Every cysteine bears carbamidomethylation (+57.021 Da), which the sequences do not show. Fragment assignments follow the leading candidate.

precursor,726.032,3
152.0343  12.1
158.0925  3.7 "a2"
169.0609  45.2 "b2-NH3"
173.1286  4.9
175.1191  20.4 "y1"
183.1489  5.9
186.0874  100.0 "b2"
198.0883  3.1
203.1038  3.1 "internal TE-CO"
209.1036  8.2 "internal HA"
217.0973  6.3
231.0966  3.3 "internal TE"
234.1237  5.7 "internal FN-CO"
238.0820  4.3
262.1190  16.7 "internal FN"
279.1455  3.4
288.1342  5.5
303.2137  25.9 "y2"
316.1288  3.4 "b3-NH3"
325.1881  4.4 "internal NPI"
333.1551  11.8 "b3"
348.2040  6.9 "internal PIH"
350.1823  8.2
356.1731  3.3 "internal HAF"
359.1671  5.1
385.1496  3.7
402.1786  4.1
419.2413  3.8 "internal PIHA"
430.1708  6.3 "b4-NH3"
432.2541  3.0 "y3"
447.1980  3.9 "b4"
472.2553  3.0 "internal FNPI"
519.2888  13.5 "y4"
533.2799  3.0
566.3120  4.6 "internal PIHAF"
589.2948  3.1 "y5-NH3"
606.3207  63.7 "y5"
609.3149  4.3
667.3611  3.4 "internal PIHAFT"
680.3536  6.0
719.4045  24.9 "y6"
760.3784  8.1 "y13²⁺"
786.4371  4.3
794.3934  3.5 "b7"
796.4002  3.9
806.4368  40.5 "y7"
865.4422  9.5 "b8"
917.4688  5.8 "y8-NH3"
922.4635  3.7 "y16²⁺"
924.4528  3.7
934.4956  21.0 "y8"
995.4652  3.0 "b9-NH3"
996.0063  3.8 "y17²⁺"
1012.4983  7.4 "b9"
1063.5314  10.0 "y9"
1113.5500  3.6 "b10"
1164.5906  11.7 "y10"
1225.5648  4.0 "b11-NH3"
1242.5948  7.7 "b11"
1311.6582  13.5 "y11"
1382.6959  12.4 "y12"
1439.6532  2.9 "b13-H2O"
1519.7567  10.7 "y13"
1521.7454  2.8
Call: GQFNPIHAFTEQSISSEKR
Est. probability: 0.99
Monoisotopic mass: 2175.0709 Da | Intensity explained: 86% | Protein match: Mitochondrial RNA binding complex 1 subunit (LtaPh_3327400, A0A640KWS6) | Residues: 139-157 | Measured neutral mass: 2175.074 Da | Order not fixed by the main ion series: G1-Q2, P5-I6

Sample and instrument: Species listed for the study: Leishmania tarentolae and Trypanosoma cruzi cruzi. Proteolytic enzyme: trypsin. Instrument used: Q Exactive.